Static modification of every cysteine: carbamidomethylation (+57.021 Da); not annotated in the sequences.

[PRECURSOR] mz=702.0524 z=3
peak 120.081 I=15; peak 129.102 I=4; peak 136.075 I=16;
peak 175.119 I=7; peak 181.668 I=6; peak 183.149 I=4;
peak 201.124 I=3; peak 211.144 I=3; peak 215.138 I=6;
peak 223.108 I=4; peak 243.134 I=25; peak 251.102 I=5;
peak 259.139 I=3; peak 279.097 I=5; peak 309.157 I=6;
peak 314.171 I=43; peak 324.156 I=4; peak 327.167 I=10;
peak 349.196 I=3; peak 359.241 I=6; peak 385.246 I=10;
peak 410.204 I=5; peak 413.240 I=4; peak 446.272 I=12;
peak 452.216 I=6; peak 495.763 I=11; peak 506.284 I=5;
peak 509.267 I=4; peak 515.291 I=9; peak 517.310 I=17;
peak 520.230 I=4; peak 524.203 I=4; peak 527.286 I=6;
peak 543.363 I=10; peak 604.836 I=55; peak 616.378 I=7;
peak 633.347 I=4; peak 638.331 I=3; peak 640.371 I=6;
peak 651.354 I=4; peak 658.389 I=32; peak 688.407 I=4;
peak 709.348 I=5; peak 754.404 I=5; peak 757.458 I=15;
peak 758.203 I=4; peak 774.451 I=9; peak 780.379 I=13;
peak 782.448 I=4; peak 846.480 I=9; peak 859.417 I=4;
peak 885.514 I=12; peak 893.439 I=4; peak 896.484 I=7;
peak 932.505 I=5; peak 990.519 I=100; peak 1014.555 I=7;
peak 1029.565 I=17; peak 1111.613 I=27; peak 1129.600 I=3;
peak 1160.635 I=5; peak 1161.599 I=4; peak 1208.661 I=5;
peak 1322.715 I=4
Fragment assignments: {"175.119": "y_1", "359.241": "y_3", "543.363": "y_5", "658.389": "y_6", "757.458": "y_7", "885.514": "y_8", "1014.555": "y_9", "1111.613": "y_10", "1208.661": "y_11", "604.836": "y_11^2", "633.347": "y_12^2", "1322.715": "y_13", "782.448": "b_8", "896.484": "b_10", "452.216": "b_5-NH3", "651.354": "b_7-H2O", "309.157": "int(GGPP)", "324.156": "int(PPE)", "327.167": "int(PTQ)", "413.240": "int(DAIL)", "527.286": "int(PTQTV)", "640.371": "int(PTQTVI)"}
Peptide call: AAPTQTVIGGPPEQVDAILAR
Reliability: 99%
Other possibilities: none
Mods: none | Monoisotopic mass: 2103.1324 Da | Mass error: +1.4 ppm | Intensity explained: 36% | Backbone bonds with an ion: 11 of 20 | Protein match: Polyketide synthase Pks13 (pks13, I6X8D2) | Location: 871-891 | Organism: Mycobacterium tuberculosis | Observed mass: 2103.135 Da | Specificity: one end was not made by the enzyme | Residues the ladder does not order: A1-I8, A17-I18, L19-A20

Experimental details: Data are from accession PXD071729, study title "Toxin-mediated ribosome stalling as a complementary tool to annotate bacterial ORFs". Material from Mycobacterium tuberculosis H37Rv was analysed. Protease: trypsin. The data come from Orbitrap Eclipse.